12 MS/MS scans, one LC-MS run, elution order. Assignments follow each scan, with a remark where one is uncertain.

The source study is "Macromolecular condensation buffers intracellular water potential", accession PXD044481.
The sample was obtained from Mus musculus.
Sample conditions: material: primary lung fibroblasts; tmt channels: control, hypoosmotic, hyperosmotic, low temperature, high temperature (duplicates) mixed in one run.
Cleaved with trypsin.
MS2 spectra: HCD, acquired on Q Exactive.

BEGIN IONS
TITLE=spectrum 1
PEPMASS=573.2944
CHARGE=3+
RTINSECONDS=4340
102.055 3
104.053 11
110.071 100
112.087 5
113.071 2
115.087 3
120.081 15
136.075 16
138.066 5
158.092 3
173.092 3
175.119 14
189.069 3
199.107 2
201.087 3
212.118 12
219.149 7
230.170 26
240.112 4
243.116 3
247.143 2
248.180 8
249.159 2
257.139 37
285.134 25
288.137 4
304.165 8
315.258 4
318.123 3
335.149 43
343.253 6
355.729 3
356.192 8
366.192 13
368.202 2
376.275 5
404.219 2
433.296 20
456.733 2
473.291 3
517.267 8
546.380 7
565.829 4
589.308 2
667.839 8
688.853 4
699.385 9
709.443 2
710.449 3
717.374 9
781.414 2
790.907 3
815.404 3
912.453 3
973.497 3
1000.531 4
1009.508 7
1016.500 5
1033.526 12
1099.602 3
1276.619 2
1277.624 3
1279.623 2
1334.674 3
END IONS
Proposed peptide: HFVGMLPEK(tmt)DC(cam)R 99%
What each peak is: y1 = 175.12 | y2 = 335.15 | y4^2 = 404.22 | y6 = 1033.53 | y6^2 = 517.27 | y9 = 1334.67 | y9^2 = 667.84 | y10^2 = 717.37 | y11^2 = 790.91 | b2 = 285.13 | y1-NH3 = 158.09 | y2-NH3 = 318.12 | y6-NH3 = 1016.50 | b3-H2O = 366.19 | a2 = 257.14 | int. GM = 189.07 | int. FV-CO = 219.15 | int. FV = 247.14 | int. VGM = 288.14 | int. FVG = 304.17 | int. K(tmt)D = 473.29 | int. PEK(tmt)D = 699.39 | E immonium = 102.06 | M immonium = 104.05 | H immonium = 110.07 | R-NH3 immonium = 112.09 | F immonium = 120.08 | whole tag = 230.17

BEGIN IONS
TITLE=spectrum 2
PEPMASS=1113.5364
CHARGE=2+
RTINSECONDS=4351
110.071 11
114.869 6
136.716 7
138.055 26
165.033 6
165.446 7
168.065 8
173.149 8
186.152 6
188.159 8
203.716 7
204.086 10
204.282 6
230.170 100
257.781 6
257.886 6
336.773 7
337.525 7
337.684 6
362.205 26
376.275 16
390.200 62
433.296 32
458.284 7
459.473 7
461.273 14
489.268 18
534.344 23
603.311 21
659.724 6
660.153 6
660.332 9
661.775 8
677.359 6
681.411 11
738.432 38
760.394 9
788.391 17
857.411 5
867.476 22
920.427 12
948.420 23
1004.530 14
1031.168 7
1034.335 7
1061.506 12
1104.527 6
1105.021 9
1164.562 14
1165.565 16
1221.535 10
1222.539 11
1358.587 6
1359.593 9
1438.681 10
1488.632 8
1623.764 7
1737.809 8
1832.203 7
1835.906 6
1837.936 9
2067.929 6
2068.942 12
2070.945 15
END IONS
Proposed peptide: (tmt)-C(cam)VNGQC(cam)IC(cam)HEGFTGK(tmt) isolated at M+1 99%
What each peak is: y1 = 376.28 | y2 = 433.30 | y3 = 534.34 | y4 = 681.41 | y5 = 738.43 | y6 = 867.48 | y7 = 1004.53 | y8 = 1164.56 | b1 = 390.20 | b2 = 489.27 | b3 = 603.31 | b4 = 660.33 | b5 = 788.39 | b6 = 948.42 | b7 = 1061.51 | b8 = 1221.54 | b9 = 1358.59 | a1 = 362.21 | a2 = 461.27 | a5 = 760.39 | a6 = 920.43 | parent-NH3^2 = 1104.53 | H immonium = 110.07 | whole tag = 230.17 | parent-NH3^2+i = 1105.02 | y8+i = 1165.57 | b8+i = 1222.54 | b9+i = 1359.59

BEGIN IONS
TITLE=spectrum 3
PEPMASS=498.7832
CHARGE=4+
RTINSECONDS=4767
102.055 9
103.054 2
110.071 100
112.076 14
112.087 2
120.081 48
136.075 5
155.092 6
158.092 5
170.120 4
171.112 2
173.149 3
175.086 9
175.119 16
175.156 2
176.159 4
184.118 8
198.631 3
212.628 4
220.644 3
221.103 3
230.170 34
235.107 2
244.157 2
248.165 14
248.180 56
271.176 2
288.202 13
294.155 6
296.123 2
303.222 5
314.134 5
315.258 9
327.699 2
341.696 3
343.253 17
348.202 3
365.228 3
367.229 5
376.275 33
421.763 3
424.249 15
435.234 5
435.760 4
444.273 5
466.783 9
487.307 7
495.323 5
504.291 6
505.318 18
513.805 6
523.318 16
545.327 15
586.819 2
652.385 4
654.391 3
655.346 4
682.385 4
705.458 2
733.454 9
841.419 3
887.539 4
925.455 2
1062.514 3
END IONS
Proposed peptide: unassigned

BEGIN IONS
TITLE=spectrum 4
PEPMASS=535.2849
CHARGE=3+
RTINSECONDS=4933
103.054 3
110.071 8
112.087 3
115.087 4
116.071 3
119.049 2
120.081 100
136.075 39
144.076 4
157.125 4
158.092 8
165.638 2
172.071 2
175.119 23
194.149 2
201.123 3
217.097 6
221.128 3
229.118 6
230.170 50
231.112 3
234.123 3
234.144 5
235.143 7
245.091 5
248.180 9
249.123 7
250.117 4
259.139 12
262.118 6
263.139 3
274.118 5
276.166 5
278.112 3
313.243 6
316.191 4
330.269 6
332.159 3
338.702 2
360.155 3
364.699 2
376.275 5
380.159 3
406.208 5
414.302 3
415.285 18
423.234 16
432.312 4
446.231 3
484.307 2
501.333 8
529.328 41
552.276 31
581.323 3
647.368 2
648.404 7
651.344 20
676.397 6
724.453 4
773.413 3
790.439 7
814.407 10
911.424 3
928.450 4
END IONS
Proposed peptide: K(tmt)GNFNYVEFTR 90%; alternatively (tmt)-KGNFNYVEFTR 10%
The peaks do not settle the modification site.
What each peak is (first sequence): y1 = 175.12 | y2 = 276.17 | y3 = 423.23 | y4 = 552.28 | y5 = 651.34 | y6 = 814.41 | y7 = 928.45 | b2 = 415.29 | b3 = 529.33 | b4 = 676.40 | b4^2 = 338.70 | b5 = 790.44 | y1-NH3 = 158.09 | y2-NH3 = 259.14 | y3-NH3 = 406.21 | y7-NH3 = 911.42 | b5-NH3 = 773.41 | a1 = 330.27 | a3 = 501.33 | a4 = 648.40 | int. GN-CO = 144.08 | int. GN = 172.07 | int. VE-CO = 201.12 | int. FT-CO = 221.13 | int. VE = 229.12 | int. FT-H2O = 231.11 | int. NF-CO = 234.12 | int. YV-CO = 235.14 | int. FT = 249.12 | int. NY-CO = 250.12 | int. NF = 262.12 | int. YV = 263.14 | int. NY = 278.11 | R-NH3 immonium = 112.09 | F immonium = 120.08 | Y immonium = 136.08 | whole tag = 230.17

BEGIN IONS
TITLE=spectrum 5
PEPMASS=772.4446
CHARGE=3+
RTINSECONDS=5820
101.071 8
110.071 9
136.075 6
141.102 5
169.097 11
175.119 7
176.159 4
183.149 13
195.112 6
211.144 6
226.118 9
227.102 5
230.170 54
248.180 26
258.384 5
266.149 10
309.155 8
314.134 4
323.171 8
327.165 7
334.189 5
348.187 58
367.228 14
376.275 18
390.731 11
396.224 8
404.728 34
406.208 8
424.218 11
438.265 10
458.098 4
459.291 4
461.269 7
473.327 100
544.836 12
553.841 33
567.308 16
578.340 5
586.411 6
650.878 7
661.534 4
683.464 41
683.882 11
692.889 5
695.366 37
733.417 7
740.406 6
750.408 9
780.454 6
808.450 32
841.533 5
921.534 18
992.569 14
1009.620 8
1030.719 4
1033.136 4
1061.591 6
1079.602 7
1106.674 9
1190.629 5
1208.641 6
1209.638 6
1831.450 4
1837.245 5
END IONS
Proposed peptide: (tmt)-HAEQLLASEPPAGTPLPK(tmt) isolated at M+1 99%
What each peak is: y1 = 376.28 | y2 = 473.33 | y3 = 586.41 | y4 = 683.46 | y6 = 841.53 | y8 = 1009.62 | y9 = 1106.67 | y9^2 = 553.84 | b1 = 367.23 | b2 = 438.27 | b3 = 567.31 | b4 = 695.37 | b4^2 = 348.19 | b5 = 808.45 | b5^2 = 404.73 | b6 = 921.53 | b6^2 = 461.27 | b7 = 992.57 | b8 = 1079.60 | b9 = 1208.64 | y9-H2O^2 = 544.84 | b8-H2O = 1061.59 | b9-H2O = 1190.63 | a5 = 780.45 | int. PA-CO = 141.10 | int. PA = 169.10 | int. PL-CO = 183.15 | int. PP = 195.11 | int. PL = 211.14 | int. PAG = 226.12 | int. EP = 227.10 | int. PPA = 266.15 | int. SEP = 314.13 | int. PPAG = 323.17 | int. PAGT = 327.17 | int. PPAGT = 424.22 | Q immonium = 101.07 | H immonium = 110.07 | whole tag = 230.17 | b9+i = 1209.64

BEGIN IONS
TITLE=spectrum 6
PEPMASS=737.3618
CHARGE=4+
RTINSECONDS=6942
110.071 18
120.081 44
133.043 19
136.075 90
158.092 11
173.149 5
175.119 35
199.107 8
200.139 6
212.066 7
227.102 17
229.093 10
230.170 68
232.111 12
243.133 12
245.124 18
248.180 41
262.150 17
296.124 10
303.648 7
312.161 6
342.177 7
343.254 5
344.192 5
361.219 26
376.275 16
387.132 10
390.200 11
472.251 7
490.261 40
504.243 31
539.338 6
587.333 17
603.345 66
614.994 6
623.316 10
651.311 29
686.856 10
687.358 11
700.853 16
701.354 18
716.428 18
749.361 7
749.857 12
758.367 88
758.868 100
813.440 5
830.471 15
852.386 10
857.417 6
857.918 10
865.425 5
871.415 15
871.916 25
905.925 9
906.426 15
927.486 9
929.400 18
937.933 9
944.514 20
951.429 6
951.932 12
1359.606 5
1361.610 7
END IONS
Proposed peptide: (tmt)-C(cam)NFYDNK(tmt)DPEC(cam)VNNLLEVSR isolated at M+2 99%
What each peak is: y1 = 175.12 | y2 = 262.15 | y3 = 361.22 | y4 = 490.26 | y5 = 603.35 | y6 = 716.43 | y7 = 830.47 | y8 = 944.51 | b1 = 390.20 | b2 = 504.24 | b3 = 651.31 | b5 = 929.40 | b7^2 = 700.85 | b8^2 = 758.37 | b10^2 = 871.42 | b11^2 = 951.43 | y1-NH3 = 158.09 | y2-NH3 = 245.12 | y3-NH3 = 344.19 | y4-H2O = 472.25 | y7-NH3 = 813.44 | y8-NH3 = 927.49 | b8-H2O^2 = 749.36 | b8-NH3^2 = 749.86 | a3 = 623.32 | int. PE-CO = 199.11 | int. PE = 227.10 | int. NN = 229.09 | int. LE = 243.13 | int. NNL = 342.18 | int. PEC(cam) = 387.13 | int. DNK(tmt) = 587.33 | F immonium = 120.08 | C(cam) immonium = 133.04 | Y immonium = 136.08 | whole tag = 230.17 | b7^2+i = 701.35 | b8^2+i = 758.87 | b10^2+i = 871.92 | b11^2+i = 951.93

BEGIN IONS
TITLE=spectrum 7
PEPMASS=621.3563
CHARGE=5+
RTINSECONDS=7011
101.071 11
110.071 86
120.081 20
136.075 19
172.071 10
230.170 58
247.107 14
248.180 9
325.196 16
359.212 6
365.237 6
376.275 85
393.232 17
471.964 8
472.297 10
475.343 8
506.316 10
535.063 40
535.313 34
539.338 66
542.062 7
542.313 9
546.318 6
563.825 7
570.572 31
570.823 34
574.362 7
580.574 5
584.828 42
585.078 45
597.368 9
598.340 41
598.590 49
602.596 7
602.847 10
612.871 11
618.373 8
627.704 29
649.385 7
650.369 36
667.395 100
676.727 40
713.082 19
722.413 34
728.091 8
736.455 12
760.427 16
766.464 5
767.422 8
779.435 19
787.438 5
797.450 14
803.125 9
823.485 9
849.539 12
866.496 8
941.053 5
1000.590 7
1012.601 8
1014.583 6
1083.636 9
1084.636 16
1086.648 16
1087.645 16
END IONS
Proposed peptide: (tmt)-ELVSELK(tmt)RPPLC(cam)FHNGVQYK(tmt) isolated at M+1 95%
What each peak is: y1 = 376.28 | y2 = 539.34 | y3 = 667.40 | y4 = 766.46 | y5 = 823.49 | b1 = 359.21 | b2 = 472.30 | b5 = 787.44 | b8^3 = 471.96 | b11^3 = 574.36 | b12^2 = 941.05 | b12^3 = 627.70 | b13^2 = 1014.58 | b13^3 = 676.73 | b14^3 = 722.41 | b15^3 = 760.43 | b16^3 = 779.44 | y3-H2O = 649.39 | y3-NH3 = 650.37 | int. NG = 172.07 | Q immonium = 101.07 | H immonium = 110.07 | F immonium = 120.08 | Y immonium = 136.08 | whole tag = 230.17

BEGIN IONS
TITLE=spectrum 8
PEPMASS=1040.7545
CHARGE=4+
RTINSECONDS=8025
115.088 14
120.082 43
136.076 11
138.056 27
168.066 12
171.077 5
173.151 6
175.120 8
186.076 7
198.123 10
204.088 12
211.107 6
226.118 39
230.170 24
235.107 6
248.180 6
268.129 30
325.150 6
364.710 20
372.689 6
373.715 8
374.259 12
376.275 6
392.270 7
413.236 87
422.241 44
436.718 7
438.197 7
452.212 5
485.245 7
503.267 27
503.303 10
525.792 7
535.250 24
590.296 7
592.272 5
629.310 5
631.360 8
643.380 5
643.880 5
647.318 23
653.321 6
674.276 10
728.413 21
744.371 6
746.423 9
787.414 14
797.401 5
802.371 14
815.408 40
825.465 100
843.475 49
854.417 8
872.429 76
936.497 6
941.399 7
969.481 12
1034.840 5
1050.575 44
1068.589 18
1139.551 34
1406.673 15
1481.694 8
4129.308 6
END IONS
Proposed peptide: (tmt)-TGDSGPAGPP(ox)GPP(ox)GPP(ox)GPPGPPSGGYDFSFLPQPP(ox)QEK(tmt) 35%
What each peak is: y1 = 376.28 | y4 = 746.42 | y4^2 = 373.72 | y5 = 843.48 | y5^2 = 422.24 | y7 = 1068.59 | b3 = 503.27 | b4 = 590.30 | b5 = 647.32 | b6 = 744.37 | b7 = 815.41 | b8 = 872.43 | b9 = 969.48 | b11 = 1139.55 | b14 = 1406.67 | y4-H2O = 728.41 | y4-H2O^2 = 364.71 | y5-H2O = 825.47 | y5-H2O^2 = 413.24 | y7-H2O = 1050.58 | y7-H2O^2 = 525.79 | b5-H2O = 629.31 | b7-H2O = 797.40 | b8-H2O = 854.42 | a7 = 787.41 | int. P(ox)G = 171.08 | int. PQ-CO = 198.12 | int. PP(ox) = 211.11 | int. PQ = 226.12 | int. FS = 235.11 | int. GPP(ox) = 268.13 | int. GPP(ox)G = 325.15 | int. P(ox)GPP(ox)G = 438.20 | int. PP(ox)GPP(ox)G = 535.25 | F immonium = 120.08 | Y immonium = 136.08 | whole tag = 230.17

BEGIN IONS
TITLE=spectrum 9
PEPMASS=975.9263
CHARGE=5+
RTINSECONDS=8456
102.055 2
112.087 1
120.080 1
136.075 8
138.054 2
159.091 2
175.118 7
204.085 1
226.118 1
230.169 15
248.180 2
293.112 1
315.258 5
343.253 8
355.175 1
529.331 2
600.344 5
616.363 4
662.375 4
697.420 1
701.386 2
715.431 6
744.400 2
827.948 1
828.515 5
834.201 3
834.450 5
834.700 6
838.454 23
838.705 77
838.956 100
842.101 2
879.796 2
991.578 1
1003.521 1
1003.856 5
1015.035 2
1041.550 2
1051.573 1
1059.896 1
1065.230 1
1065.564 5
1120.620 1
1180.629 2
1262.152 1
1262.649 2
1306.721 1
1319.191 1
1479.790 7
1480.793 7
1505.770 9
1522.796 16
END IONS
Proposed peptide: (tmt)-YTGYK(tmt)GPDAWRIWSVIYEENC(cam)FK(tmt)PQTIQRPLASGR isolated at M+1 60%
What each peak is: y1 = 175.12 | y6 = 600.34 | y12^2 = 662.38 | y16^2 = 1051.57 | y16^3 = 701.39 | y17^3 = 744.40 | y19^2 = 1262.15 | y23^3 = 1003.52 | y12-NH3 = 1306.72 | E immonium = 102.06 | R-NH3 immonium = 112.09 | F immonium = 120.08 | Y immonium = 136.08 | W immonium = 159.09 | whole tag = 230.17 | y23^3+i = 1003.86 | y19^2+i = 1262.65

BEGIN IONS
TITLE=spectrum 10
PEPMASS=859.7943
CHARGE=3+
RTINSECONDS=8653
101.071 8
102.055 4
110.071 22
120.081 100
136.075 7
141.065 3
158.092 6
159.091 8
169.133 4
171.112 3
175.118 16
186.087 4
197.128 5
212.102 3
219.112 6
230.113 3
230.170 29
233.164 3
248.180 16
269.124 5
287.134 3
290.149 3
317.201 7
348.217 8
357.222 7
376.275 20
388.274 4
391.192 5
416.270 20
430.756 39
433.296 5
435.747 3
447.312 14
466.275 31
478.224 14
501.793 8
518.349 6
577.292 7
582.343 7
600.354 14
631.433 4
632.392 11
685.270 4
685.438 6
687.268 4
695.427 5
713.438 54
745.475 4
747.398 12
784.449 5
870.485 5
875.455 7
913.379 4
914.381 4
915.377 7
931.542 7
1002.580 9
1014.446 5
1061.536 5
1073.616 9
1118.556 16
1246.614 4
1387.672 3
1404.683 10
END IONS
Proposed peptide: (tmt)-SVPSIFAAAVGTQGWQGLVSSER isolated at M+1 99%
What each peak is: y1 = 175.12 | y3 = 391.19 | y4 = 478.22 | y5 = 577.29 | y7 = 747.40 | y8 = 875.46 | y9 = 1061.54 | y10 = 1118.56 | y11 = 1246.61 | y13 = 1404.68 | b1 = 317.20 | b2 = 416.27 | b4 = 600.35 | b5 = 713.44 | b7 = 931.54 | b8 = 1002.58 | b9 = 1073.62 | y1-NH3 = 158.09 | y2-NH3 = 287.13 | b4-H2O = 582.34 | b5-H2O = 695.43 | a2 = 388.27 | a5 = 685.44 | int. VP-CO = 169.13 | int. AV = 171.11 | int. QG = 186.09 | int. VP = 197.13 | int. TQ-H2O = 212.10 | int. FA = 219.11 | int. TQ = 230.11 | int. FAA = 290.15 | Q immonium = 101.07 | E immonium = 102.06 | F immonium = 120.08 | W immonium = 159.09 | whole tag = 230.17

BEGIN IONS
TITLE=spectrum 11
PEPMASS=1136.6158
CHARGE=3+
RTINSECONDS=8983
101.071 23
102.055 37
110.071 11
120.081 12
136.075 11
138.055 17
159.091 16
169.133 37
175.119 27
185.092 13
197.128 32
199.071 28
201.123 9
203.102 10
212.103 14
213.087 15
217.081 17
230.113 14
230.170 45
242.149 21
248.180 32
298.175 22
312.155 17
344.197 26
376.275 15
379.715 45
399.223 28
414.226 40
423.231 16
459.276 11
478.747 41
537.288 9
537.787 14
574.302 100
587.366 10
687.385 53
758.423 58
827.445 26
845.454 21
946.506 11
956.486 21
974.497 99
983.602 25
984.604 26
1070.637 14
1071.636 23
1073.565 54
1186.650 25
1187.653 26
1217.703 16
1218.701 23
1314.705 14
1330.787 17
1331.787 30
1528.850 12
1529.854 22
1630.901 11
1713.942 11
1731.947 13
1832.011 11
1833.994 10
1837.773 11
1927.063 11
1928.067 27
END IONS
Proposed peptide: (tmt)-SAADIASEVLQTPVTM(ox)TDLFSPVSIWLLR isolated at M+2 80%; alternatively (tmt)-SAADIASEVLQTP(ox)VTMTDLFSPVSIWLLR isolated at M+2 20%
The peaks do not settle the modification site.
What each peak is (first sequence): y1 = 175.12 | y4 = 587.37 | y8 = 983.60 | y9 = 1070.64 | y10 = 1217.70 | y11 = 1330.79 | b3 = 459.28 | b4 = 574.30 | b5 = 687.39 | b6 = 758.42 | b7 = 845.45 | b8 = 974.50 | b9 = 1073.57 | b10 = 1186.65 | b11 = 1314.71 | y13-H2O = 1528.85 | y17-CH4SO = 1927.06 | b7-H2O = 827.45 | b8-H2O = 956.49 | a8 = 946.51 | int. PV-CO = 169.13 | int. SP = 185.09 | int. PV = 197.13 | int. SE-H2O = 199.07 | int. VT = 201.12 | int. QT-H2O = 212.10 | int. SE = 217.08 | int. QT = 230.11 | int. LQ = 242.15 | int. TPV = 298.18 | int. TPVT = 399.22 | Q immonium = 101.07 | E immonium = 102.06 | F immonium = 120.08 | W immonium = 159.09 | whole tag = 230.17 | y8+i = 984.60 | y9+i = 1071.64 | b10+i = 1187.65 | y10+i = 1218.70 | y11+i = 1331.79 | y13-H2O+i = 1529.85 | y17-CH4SO+i = 1928.07

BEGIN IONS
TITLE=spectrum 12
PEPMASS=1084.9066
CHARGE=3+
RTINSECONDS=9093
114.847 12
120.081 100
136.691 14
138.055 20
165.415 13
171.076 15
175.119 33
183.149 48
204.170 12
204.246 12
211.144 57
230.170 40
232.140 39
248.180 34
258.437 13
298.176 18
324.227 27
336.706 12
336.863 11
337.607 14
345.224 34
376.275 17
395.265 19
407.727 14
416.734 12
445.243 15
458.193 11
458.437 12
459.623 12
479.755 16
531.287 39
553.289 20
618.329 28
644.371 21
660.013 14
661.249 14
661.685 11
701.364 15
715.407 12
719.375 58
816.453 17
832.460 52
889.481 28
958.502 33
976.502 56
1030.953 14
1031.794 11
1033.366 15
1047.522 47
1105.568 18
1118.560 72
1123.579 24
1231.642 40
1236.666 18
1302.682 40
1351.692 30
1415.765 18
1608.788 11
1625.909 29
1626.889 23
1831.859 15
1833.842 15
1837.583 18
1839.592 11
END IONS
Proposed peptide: (tmt)-SATETIGSFLDSTSPLLAIAAC(cam)TALGEIGR isolated at M+1 99%
What each peak is: y1 = 175.12 | y2 = 232.14 | y3 = 345.22 | y5 = 531.29 | y6 = 644.37 | y7 = 715.41 | y8 = 816.45 | y10 = 1047.52 | y11 = 1118.56 | y12 = 1231.64 | y13 = 1302.68 | y14 = 1415.77 | y16 = 1625.91 | b4 = 618.33 | b5 = 719.38 | b6 = 832.46 | b7 = 889.48 | b9 = 1123.58 | b10 = 1236.67 | b11 = 1351.69 | b5-H2O = 701.36 | b8-H2O = 958.50 | b9-H2O = 1105.57 | b14-H2O = 1608.79 | int. PL-CO = 183.15 | int. PL = 211.14 | int. SPL = 298.18 | int. PLL = 324.23 | int. PLLA = 395.27 | F immonium = 120.08 | whole tag = 230.17